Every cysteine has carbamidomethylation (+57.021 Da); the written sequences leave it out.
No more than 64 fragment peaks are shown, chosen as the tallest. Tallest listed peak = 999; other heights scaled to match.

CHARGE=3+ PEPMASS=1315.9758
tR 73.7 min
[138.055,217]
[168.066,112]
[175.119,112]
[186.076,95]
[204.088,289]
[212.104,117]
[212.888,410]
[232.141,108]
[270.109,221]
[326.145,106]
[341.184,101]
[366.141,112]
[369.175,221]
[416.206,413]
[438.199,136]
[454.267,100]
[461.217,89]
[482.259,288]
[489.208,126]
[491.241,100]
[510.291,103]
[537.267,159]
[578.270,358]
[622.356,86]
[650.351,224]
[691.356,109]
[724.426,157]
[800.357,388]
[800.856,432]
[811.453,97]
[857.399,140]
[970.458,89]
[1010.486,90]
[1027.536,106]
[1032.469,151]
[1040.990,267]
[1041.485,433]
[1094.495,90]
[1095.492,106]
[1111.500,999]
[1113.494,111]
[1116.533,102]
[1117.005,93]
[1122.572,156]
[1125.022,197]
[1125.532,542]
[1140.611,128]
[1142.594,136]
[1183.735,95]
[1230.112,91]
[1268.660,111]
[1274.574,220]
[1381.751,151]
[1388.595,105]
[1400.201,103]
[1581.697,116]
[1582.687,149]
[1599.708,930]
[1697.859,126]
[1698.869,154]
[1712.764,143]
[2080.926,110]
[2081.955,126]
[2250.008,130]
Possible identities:
1) LAEPVTLSDTIQLGCVPAPGDVLPNNYPCYISGW(+15.99)GR, 75%
Observed mass: 3944.906 Da
Annotation: 175.12 -> y1, 232.14 -> y2, 491.24 -> y4, 578.27 -> y5, 691.36 -> y6, 1111.50 -> y9, 1274.57 -> y10, 1388.60 -> y11, 1599.71 -> y13, 800.36 -> y13²⁺, 1712.76 -> y14, 2080.93 -> y18, 1040.99 -> y18²⁺, 1125.02 -> y20²⁺, 510.29 -> b5, 724.43 -> b7, 811.45 -> b8, 1027.54 -> b10, 1140.61 -> b11, 1268.66 -> b12, 1381.75 -> b13, 1697.86 -> b16, 416.21 -> y3-H2O, 1581.70 -> y13-H2O, 1582.69 -> y13-NH3, 1032.47 -> y18-NH3²⁺, 1116.53 -> y20-NH3²⁺, 212.10 -> internal PN, 270.11 -> internal PGD, 326.15 -> internal PNN, 369.18 -> internal PGDV, 438.20 -> internal PAPGD, 482.26 -> internal PGDVL, 489.21 -> internal PNNY, 537.27 -> internal PAPGDV, 800.86 -> y13²⁺ M+1, 1041.49 -> y18²⁺ M+1, 1698.87 -> b16 M+1

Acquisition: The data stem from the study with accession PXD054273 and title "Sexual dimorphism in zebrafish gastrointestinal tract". The specimen is from Danio rerio. The digestion used trypsin. MS instrument: Q Exactive HF | fragmentation: HCD.